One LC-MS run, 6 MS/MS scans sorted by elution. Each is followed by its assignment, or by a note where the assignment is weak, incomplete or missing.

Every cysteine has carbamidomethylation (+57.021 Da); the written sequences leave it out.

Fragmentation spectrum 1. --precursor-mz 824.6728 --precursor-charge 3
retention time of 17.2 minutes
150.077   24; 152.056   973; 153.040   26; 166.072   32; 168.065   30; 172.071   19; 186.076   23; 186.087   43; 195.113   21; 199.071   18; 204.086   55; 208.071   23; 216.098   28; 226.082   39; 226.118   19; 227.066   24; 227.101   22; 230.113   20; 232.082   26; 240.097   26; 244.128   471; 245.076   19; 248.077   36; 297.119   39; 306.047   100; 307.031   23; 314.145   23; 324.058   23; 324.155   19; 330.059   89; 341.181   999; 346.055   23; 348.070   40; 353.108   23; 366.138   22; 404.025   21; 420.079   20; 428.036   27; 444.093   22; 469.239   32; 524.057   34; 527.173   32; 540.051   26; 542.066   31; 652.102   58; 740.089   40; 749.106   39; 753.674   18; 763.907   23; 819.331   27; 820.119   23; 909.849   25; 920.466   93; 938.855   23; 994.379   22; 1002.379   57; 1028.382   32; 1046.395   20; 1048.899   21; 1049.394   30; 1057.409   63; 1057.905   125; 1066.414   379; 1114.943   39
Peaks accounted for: 244.128 = y2+ +PQ, 341.181 = y3+ +P, 469.239 = y4+ +Q, 245.076 = b2+ +ED, 1046.395 = b9+, 909.849 = b16++, 1002.379 = b18++ +GQ, 1066.414 = b19++ +Q, 1114.943 = b20++ +P, 226.118 = y2-H2O+, 227.101 = y2-NH3+, 324.155 = y3-NH3+, 227.066 = b2-H2O+, 527.173 = b5-H2O+, 1028.382 = b9-H2O+, 1057.409 = b19-H2O++, 1057.905 = b19-NH3++, 172.071 = internal GN, 186.087 = internal QG, 195.113 = internal PP, 230.113 = internal TQ, 314.145 = internal QGQ
Ranked matches: {"EDGNEEDKENQGDETQGQQPPQ": "high, 90%"}
Chemical formula: C96H146N30O47; Stretches of unproven order: E1-D2, G3-E9, N10-Q16, G17-Q18, P21-Q22

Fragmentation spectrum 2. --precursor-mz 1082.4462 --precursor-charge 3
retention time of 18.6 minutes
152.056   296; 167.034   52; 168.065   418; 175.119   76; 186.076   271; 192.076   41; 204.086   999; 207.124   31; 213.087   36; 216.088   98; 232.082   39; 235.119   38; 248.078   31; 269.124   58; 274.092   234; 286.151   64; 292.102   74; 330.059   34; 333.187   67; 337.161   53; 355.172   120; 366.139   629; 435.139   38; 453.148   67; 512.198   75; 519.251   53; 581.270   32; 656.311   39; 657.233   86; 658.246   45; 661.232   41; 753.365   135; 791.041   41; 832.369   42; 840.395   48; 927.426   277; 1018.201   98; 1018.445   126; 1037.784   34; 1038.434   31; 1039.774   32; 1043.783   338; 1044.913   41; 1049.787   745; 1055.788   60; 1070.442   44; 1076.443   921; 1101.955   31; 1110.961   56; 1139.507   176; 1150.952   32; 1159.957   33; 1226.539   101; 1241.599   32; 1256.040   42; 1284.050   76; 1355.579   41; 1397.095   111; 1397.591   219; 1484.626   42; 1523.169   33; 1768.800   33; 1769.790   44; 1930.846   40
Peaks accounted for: 175.119 = y1+ +R, 333.187 = y3+ +AS, 519.251 = y5+ +GE, 656.311 = y6+ +H, 753.365 = y7+ +P, 840.395 = y8+ +S, 927.426 = y9+ +S, 1139.507 = y11+ +PD, 1226.539 = y12+ +S, 1355.579 = y13+ +E, 1484.626 = y14+ +E, 1284.050 = y25++, 1397.095 = y27++ +PE, 286.151 = b2+ +ER, 453.148 = b3+ +S(ph), 1159.957 = b21++, 269.124 = b2-NH3+, 355.172 = b3-H3PO4+, 435.139 = b3-H2O+, 581.270 = b5-H3PO4+, 661.232 = b5-H2O+, 832.369 = b16-H3PO4++, 1044.913 = b19-H2O++, 1110.961 = b21-H3PO4++, 1150.952 = b21-H2O++, 1049.787 = precursor-H3PO4+++, 1076.443 = precursor-H2O+++, 207.124 = internal PH-CO, 213.087 = internal PD, 235.119 = internal PH, 1397.591 = y27++ isotope
Ranked matches: {"ERS(ph)PEGPREEEAAGGEEESPDSSPHGEASR": "high, 90%"}
Chemical formula: C125H194N41O59P; Stretches of unproven order: E1-R2, P4-E5, G6-E16, P20-D21, G26-E27, A28-S29

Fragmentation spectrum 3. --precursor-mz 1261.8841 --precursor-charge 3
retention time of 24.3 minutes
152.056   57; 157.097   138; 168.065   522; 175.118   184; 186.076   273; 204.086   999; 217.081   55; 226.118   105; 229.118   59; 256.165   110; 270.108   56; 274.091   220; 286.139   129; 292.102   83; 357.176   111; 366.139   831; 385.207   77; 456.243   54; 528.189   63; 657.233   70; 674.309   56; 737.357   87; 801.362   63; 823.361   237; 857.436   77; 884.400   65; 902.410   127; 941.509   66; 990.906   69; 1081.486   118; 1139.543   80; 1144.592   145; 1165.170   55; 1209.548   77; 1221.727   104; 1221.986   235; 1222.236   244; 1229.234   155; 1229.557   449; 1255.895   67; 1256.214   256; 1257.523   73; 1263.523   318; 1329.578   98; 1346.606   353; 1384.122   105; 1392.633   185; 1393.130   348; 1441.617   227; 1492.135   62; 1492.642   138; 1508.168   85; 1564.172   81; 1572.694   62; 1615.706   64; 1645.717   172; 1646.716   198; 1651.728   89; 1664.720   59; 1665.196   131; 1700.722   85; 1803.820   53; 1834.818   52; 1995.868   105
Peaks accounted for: none made
Ranked matches: not identified

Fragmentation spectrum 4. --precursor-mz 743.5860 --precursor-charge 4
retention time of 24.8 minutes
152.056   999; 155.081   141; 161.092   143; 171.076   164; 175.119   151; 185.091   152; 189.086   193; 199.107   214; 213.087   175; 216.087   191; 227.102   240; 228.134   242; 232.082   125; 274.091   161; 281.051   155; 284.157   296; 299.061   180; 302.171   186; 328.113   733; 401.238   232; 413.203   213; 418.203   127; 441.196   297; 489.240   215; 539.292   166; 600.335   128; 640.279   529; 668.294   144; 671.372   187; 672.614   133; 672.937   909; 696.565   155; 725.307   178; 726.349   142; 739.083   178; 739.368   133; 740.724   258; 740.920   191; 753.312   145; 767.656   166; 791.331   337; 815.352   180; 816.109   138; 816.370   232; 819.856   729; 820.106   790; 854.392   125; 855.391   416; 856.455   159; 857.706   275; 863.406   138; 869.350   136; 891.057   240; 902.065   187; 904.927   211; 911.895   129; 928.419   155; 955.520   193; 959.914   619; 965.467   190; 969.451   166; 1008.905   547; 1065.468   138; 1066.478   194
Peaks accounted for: 869.350 = y6+, 1065.468 = y8+ +PV, 672.614 = y18+++, 189.086 = b2+ +TS, 302.171 = b3+ +I, 401.238 = b4+ +V, 600.335 = b6+ +QA, 671.372 = b7+ +A, 856.455 = b10+ +AGG, 955.520 = b11+ +V, 171.076 = b2-H2O+, 284.157 = b3-H2O+, 161.092 = a2+, 739.083 = precursor-NH3++++, 1066.478 = y8+ isotope
Ranked matches: {"TSIVQAAAGGVPGGGS(ph)NN(deam)GKTPVCHQCHK picked at isotope +1": "moderate, 70%", "TSIVQAAAGGVPGGGS(ph)N(deam)NGKTPVCHQCHK picked at isotope +1": "very low, 15%"}

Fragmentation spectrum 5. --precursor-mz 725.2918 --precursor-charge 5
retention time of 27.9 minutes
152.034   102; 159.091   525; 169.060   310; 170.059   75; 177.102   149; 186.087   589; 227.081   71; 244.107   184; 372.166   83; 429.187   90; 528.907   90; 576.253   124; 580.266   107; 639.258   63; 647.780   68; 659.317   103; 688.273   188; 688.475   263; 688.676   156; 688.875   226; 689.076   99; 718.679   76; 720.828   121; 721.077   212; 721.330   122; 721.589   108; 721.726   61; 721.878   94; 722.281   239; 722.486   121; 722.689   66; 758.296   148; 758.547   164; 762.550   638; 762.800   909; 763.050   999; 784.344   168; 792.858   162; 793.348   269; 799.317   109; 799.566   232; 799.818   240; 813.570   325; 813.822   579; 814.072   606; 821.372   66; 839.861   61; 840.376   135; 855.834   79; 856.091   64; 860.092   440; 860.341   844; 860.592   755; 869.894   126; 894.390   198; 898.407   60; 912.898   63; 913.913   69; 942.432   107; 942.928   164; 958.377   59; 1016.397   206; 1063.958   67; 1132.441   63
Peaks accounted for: 793.348 = y7+, 894.390 = y8+ +T, 958.377 = y17++, 639.258 = y17+++, 1016.397 = y26+++, 688.273 = y29^5 +WGF, 186.087 = b2+ +GQ, 372.166 = b3+ +W, 429.187 = b4+ +G, 576.253 = b5+ +F, 169.060 = b2-NH3+, 159.091 = immonium W, 688.475 = y29^5 isotope, 688.676 = y29^5 2nd isotope, 688.875 = y29^5 3rd isotope
Ranked matches: {"GQWGFPSCRPCVCN(deam)GHADECNTHTGACLGCR": "low, 50%"}

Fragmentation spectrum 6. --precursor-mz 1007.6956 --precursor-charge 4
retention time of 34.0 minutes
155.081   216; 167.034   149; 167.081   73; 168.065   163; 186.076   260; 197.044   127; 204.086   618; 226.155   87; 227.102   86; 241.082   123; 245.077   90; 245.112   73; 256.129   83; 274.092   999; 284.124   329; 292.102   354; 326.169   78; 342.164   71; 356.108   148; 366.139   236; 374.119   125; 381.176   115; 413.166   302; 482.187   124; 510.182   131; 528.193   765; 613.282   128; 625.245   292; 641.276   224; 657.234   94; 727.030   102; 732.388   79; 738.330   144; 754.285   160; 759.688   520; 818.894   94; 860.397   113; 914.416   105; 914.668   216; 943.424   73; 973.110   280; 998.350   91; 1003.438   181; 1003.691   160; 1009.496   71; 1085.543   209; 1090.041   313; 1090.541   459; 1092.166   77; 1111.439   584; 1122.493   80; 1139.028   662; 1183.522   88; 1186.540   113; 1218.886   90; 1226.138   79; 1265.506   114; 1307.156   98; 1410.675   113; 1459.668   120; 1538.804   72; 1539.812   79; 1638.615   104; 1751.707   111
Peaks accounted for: 1183.522 = y10+, 1410.675 = y12+ +VK, 818.894 = y14++ +PE, 1139.028 = y20++, 759.688 = y20+++, 973.110 = y26+++, 1092.166 = y29+++ +EDL, 1186.540 = y32+++ +PGE, 1218.886 = y33+++ +P, 914.416 = y33++++, 374.119 = b3+ +EED, 625.245 = b6+ +PPG, 754.285 = b7+ +E, 998.350 = b9+ +ED, 1111.439 = b10+ +L, 1265.506 = b12+ +PG, 1638.615 = b15+ +EED, 1751.707 = b16+ +L, 860.397 = y8-H3PO4+, 1085.543 = y10-H3PO4+, 1538.804 = y14-H3PO4+, 1090.041 = y20-H3PO4++, 241.082 = b2-H2O+, 356.108 = b3-H2O+, 1003.438 = precursor-NH3++++, 284.124 = internal PGE, 326.169 = internal DLP, 381.176 = internal PPGE, 413.166 = internal PGEE, 528.193 = internal PGEED, 641.276 = internal PGEEDL, 914.668 = y33++++ isotope, 1003.691 = precursor-NH3++++ isotope, 1090.541 = y20-H3PO4++ isotope, 1539.812 = y14-H3PO4+ isotope
Ranked matches: {"EEDPPGEEDLPGEEDLPGEEDLPEVKPKSEEEGS(ph)LK": "low, 45%", "EEDPPGEEDLPGEEDLPGEEDLPEVKPKS(ph)EEEGSLK": "very low, 25%"}

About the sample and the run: Protein cleavage by trypsin. The experiment used HCD for fragmentation.